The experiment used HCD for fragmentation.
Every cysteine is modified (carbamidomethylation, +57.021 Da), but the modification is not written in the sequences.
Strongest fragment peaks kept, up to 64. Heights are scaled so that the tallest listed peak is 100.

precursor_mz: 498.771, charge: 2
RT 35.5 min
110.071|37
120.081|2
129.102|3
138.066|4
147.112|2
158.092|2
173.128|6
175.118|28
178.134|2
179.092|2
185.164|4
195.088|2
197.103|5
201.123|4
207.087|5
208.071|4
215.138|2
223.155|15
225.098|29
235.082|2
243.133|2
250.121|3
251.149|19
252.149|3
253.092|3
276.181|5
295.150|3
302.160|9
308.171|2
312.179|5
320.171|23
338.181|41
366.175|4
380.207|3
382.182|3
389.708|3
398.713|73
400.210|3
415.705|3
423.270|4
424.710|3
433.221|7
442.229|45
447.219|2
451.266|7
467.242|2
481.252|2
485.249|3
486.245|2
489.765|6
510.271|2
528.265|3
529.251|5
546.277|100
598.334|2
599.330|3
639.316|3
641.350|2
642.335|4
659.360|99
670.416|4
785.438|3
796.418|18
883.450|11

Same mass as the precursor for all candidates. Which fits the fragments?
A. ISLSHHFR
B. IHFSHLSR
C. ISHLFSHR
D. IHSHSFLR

The answer is ISHLFSHR, option C. Series b and y, matched ions: 7 for A, 7 for B, 12 for C and 6 for D.

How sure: 0.99
Interpreted peaks:
  175.12 y1
  312.18 y2
  546.28 y4
  659.36 y5
  796.42 y6
  398.71 y6++
  883.45 y7
  442.23 y7++
  201.12 b2
  338.18 b3
  451.27 b4
  598.33 b5
  158.09 y1-NH3
  295.15 y2-NH3
  382.18 y3-NH3
  528.27 y4-H2O
  529.25 y4-NH3
  641.35 y5-H2O
  642.34 y5-NH3
  389.71 y6-H2O++
  433.22 y7-H2O++
  320.17 b3-H2O
  173.13 a2
  423.27 a4
  489.77 precursor-H2O++
  197.10 SH-CO internal
  207.09 SH-H2O internal
  223.16 HL-CO internal
  225.10 SH internal
  251.15 HL internal
  485.25 SHLF internal
  110.07 imm H
  120.08 imm F